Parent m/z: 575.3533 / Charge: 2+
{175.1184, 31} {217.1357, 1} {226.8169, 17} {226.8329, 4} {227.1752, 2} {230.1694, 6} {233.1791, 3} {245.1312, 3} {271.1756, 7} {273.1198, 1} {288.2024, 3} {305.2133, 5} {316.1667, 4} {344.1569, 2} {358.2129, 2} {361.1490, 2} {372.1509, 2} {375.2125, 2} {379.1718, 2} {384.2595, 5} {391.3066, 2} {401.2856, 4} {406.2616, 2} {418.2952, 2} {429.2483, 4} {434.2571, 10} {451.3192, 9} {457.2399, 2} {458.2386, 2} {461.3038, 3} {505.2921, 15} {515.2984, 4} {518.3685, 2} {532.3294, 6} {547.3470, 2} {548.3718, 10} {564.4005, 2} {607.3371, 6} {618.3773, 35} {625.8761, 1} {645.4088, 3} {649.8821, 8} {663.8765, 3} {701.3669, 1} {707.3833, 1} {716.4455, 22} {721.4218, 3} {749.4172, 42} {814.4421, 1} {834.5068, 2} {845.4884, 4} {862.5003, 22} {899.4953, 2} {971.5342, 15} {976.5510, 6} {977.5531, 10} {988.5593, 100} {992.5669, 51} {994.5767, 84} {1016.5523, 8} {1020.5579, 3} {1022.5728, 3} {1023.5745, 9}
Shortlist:
1) [TMTpro]-EAIMLLR (99%)
PTMs: a TMTpro tag on the N-terminus
Molecular formula: C45[13C]7H93N11[15N]2O13S
Mass error: +0.7 ppm
Share of listed intensity explained: 37%
Cleavages seen: 6 of 6
Measured neutral mass: 1148.692 Da
Peak assignments: 749.4172 [b4], 618.3773 [b3], 175.1184 [y1], 862.5003 [b5], 716.4455 [y6], 505.2921 [b2], 434.2571 [b1], 271.1756 [y2-NH3], 532.3294 [y4], 305.2133 [whole tag], 384.2595 [y3-NH3], 401.2856 [y3], 515.2984 [y4-NH3], 429.2483 [internal AIML], 316.1667 [internal AIM], 721.4218 [a4], 288.2024 [y2], 645.4088 [y5], 834.5068 [a5], 358.2129 [internal IML], 406.2616 [a1]

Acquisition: Digestion of the proteins employed trypsin. The spectra were recorded on Orbitrap Fusion Lumos.